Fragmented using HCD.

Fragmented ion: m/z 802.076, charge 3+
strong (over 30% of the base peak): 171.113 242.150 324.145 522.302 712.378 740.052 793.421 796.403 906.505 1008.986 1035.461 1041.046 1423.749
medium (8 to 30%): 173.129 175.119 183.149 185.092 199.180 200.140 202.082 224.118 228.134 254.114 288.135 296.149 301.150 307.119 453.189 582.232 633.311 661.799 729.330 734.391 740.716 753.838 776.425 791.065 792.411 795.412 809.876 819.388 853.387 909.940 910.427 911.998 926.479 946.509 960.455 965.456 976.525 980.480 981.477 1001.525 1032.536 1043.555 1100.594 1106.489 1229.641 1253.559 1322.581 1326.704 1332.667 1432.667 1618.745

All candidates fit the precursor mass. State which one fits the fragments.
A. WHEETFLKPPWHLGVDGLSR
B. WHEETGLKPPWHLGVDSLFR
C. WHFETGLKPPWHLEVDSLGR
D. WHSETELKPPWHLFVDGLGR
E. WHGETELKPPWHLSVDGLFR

Best fit: B

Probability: 99%
What each peak is:
| m/z | ion |
|---|---|
| 712.378 | y12^2 |
| 324.145 | b2 |
| 1423.749 | y12 |
| 740.052 | y19^3 |
| 793.421 | y7 |
| 796.403 | p-17^3 |
| 1041.046 | y18^2 |
| 522.302 | y4 |
| 906.505 | y8 |
| 171.113 | internal GL |
| 453.189 | b3 |
| 1043.555 | y9 |
| 1326.704 | y11 |
| 981.477 | b8 |
| 853.387 | b7 |
| 976.525 | y17^2 |
| 776.425 | y13^2 |
| 911.998 | y16^2 |
| 1032.536 | y18-17^2 |
| 175.119 | y1 |
| 582.232 | b4 |
| 296.149 | a2 |
| 1229.641 | y10 |